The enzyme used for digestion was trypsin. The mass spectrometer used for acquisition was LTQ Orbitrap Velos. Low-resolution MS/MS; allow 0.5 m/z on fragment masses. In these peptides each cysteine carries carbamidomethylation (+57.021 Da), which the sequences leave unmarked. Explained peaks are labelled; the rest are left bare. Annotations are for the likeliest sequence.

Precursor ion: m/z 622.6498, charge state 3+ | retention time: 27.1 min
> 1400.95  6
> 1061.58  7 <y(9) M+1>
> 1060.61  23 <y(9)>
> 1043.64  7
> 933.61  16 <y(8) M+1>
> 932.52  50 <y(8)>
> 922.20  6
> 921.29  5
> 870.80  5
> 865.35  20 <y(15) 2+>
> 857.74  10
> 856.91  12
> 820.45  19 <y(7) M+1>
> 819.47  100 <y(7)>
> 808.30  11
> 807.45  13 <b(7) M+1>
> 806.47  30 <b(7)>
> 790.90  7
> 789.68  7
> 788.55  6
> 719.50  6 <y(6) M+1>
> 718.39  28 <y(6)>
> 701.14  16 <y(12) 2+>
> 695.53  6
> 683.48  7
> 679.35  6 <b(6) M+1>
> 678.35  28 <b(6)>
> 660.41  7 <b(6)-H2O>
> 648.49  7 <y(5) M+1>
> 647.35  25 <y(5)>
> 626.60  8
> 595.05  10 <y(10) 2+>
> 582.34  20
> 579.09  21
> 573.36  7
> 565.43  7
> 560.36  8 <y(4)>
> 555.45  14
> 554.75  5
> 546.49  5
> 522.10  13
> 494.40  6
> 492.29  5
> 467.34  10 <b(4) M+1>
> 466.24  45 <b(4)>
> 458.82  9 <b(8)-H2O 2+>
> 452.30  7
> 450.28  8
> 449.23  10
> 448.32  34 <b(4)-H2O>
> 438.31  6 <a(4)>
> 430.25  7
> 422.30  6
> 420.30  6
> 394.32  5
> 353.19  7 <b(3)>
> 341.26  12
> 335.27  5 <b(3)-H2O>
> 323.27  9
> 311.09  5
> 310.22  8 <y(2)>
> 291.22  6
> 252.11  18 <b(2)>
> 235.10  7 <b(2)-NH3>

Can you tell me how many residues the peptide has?
Peptide length = 16 residues.

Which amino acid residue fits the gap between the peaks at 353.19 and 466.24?
Observed difference: 113.05. Matching residue: leucine or isoleucine (L/I). Residue mass: 113.08.

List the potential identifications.
1) HNTIPDKQITASSYYK, very strong, 99%

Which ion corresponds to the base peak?
Peak m/z 819.47 -> y(7): the last 7 residues (TASSYYK), charge 1+.